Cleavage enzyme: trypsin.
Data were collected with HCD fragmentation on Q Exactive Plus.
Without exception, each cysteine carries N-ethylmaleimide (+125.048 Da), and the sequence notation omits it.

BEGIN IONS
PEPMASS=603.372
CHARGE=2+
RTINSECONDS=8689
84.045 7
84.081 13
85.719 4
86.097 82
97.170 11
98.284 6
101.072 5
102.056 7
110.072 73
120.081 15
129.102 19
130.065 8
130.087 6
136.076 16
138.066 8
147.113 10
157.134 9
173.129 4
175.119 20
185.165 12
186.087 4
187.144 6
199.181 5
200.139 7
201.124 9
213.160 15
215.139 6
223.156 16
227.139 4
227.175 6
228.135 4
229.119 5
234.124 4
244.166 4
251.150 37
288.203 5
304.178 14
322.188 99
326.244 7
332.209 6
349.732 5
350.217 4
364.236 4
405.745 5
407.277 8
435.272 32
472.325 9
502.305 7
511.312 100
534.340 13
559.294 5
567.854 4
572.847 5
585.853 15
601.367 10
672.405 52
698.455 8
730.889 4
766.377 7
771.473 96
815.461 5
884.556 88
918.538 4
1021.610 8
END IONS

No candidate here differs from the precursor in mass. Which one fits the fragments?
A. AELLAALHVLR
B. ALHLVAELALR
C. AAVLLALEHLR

ALHLVAELALR, listed as B. Ion types: b and y; matched: 4 for A, 14 for B and 4 for C.

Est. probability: 99%
Assigned peaks: 84.05 immonium E-H2O | 86.10 immonium L/I | 102.06 immonium E | 110.07 immonium H | 157.13 a2 | 175.12 y1 | 185.17 internal LV-CO | 213.16 internal LV | 223.16 internal LH-CO | 251.15 internal LH | 288.20 y2 | 304.18 b3-H2O | 322.19 b3 | 350.22 internal HLV | 364.24 internal LHL | 407.28 a4 | 435.27 b4 | 472.33 y4 | 502.31 y9-H2O++ | 511.31 y9++ | 534.34 b5 | 567.85 y10++ | 601.37 y5 | 672.41 y6 | 771.47 y7 | 884.56 y8 | 918.54 b9 | 1021.61 y9